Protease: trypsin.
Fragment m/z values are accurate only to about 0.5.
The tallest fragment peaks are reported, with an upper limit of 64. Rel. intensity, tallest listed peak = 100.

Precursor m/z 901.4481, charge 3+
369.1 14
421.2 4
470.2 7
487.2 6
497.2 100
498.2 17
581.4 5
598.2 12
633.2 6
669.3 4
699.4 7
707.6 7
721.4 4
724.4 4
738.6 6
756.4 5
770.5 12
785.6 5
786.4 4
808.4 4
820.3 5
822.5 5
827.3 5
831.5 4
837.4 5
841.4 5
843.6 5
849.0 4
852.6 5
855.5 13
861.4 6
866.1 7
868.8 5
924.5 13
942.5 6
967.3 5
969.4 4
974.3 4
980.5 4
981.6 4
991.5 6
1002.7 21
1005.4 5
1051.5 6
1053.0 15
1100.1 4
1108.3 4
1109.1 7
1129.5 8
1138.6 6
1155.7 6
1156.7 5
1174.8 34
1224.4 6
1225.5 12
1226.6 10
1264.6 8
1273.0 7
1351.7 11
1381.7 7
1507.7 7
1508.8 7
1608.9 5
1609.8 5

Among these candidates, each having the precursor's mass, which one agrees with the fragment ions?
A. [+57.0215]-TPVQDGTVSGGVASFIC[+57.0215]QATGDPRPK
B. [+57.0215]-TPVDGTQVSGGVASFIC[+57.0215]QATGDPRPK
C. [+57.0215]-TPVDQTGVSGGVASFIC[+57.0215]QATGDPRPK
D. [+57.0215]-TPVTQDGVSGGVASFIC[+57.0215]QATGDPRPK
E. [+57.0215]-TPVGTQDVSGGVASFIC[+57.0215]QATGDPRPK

C - [+57.0215]-TPVDQTGVSGGVASFIC[+57.0215]QATGDPRPK. The matched b and y ions number 21 for A, 20 for B, 24 for C, 21 for D and 19 for E.

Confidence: highly likely, 85%
Assignments:
- b4, 470.2
- y4, 497.2
- y4 iso1, 498.2
- b5, 598.2
- y6, 669.3
- b6, 699.4
- b7, 756.4
- y7, 770.5
- b8-H2O, 837.4
- y8, 841.4
- y16^2, 852.6
- b8, 855.5
- y18^2 or b9-H2O, 924.5
- b9, 942.5
- y9, 969.4
- y20^2, 1002.7
- y21^2, 1053.0
- y10, 1129.5
- b12-NH3, 1138.6
- b12, 1155.7
- b12 iso1, 1156.7
- y23^2, 1174.8